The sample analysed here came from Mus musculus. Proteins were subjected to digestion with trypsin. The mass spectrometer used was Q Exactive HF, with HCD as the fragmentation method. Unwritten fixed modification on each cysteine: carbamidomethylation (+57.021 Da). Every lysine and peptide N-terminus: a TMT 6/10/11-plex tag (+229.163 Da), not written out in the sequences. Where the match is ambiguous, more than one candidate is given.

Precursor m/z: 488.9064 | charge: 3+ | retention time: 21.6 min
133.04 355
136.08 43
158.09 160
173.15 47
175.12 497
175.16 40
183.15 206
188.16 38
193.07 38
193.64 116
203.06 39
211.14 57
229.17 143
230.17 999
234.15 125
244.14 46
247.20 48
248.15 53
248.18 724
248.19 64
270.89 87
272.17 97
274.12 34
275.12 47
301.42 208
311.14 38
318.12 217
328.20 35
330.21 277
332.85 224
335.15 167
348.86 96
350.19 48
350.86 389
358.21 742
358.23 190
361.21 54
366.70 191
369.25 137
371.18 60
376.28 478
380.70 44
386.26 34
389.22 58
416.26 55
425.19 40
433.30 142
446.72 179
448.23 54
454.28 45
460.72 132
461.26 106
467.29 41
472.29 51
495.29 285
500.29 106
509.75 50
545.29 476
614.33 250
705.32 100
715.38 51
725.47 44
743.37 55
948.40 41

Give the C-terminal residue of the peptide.
Arginine, written R.

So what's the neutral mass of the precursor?
Computed: 1463.697 Da. Method: (m/z − 1.00728) × 3.

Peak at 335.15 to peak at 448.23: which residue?
Measured gap 113.08 versus residue mass 113.08: a match to leucine or isoleucine (L/I).

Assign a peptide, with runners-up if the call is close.
RMNECPICR
Confidence: 0.99

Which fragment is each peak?
cleaved tag (230.17); y1 (175.12); y4 (545.29); imm C(cam) (133.04); b3-NH3 (614.33); y2-NH3 (318.12); y2 (335.15); y1-NH3 (158.09); b5++ (460.72); b1++ (193.64); b2-NH3 (500.29); y5 (705.32); int(CPI) (371.18); b4-NH3 (743.37); y3 (448.23); b4++ (380.70); y7 (948.40)

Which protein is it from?
E3 ubiquitin-protein ligase rififylin (Rffl, Q6ZQM0), residues 357 to 365.

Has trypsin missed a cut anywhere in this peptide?
1 altogether: after R1.

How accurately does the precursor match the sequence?
The calculated value is m/z 488.9072, and the resulting error is -1.7 ppm.

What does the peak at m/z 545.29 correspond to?
Peak at m/z 545.29, assigned y4: the last 4 residues (PICR), charge 1+.